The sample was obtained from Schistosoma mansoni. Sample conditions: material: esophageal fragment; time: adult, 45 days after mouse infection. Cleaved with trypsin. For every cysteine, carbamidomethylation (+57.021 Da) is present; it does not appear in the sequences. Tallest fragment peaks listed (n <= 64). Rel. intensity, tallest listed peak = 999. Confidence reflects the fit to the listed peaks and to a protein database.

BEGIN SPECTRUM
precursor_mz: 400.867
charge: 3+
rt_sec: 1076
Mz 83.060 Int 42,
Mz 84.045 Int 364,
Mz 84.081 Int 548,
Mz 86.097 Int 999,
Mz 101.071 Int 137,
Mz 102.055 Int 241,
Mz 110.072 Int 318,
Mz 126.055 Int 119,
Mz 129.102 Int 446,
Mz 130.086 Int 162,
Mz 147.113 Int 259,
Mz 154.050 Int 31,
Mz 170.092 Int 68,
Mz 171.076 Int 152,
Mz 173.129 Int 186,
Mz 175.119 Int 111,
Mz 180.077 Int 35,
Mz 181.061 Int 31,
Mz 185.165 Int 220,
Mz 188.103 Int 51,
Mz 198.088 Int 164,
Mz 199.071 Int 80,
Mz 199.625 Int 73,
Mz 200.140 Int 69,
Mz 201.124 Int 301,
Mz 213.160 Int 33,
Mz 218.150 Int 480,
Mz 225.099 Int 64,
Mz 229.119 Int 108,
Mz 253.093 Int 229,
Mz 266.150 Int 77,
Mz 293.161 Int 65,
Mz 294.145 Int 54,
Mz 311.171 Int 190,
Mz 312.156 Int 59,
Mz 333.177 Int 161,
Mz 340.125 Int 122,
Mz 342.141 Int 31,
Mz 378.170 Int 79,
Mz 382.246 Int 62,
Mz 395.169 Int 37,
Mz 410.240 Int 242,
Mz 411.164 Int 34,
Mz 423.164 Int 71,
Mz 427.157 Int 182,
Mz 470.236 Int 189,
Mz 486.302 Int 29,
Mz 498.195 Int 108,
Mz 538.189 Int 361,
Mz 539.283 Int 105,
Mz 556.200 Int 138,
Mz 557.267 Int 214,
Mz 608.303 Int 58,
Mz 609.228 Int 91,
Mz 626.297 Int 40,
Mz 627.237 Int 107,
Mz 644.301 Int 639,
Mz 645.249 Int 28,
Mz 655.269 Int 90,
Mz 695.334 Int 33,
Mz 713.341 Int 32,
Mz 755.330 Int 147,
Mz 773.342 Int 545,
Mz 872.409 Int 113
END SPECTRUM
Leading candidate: QSLVESSHDAK
Reliability: 0.99
PTMs: none; Chemical formula: C49H81N15O20; Monoisotopic mass: 1199.5782 Da; Share of listed intensity explained: 78%; Bonds covered: 8 of 10; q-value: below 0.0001; Protein: Erythrocyte membrane protein, putative (A0A5K4F7L8); Organism: Schistosoma mansoni
Ion assignments: 84.045 imm. E-H2O, 84.081 imm. K-NH3, 86.097 imm. L/I, 101.071 a1, 102.055 imm. E, 110.072 imm. H, 129.102 y1-H2O, 130.086 y1-NH3, 147.113 y1, 185.165 internal LV-CO, 188.103 a2, 198.088 b2-H2O, 199.071 b2-NH3, 200.140 y2-H2O, 201.124 y2-NH3, 213.160 internal LV, 218.150 y2, 225.099 internal SH, 229.119 internal VE, 253.093 internal HD, 311.171 b3-H2O, 312.156 b3-NH3, 333.177 y3, 340.125 internal SHD, 378.170 y7-H2O(2+), 410.240 b4-H2O, 411.164 internal SHDA, 427.157 internal SSHD, 470.236 y4, 539.283 b5-H2O, 557.267 y5, 644.301 y6, 713.341 b7-H2O, 755.330 y7-H2O, 773.342 y7, 872.409 y8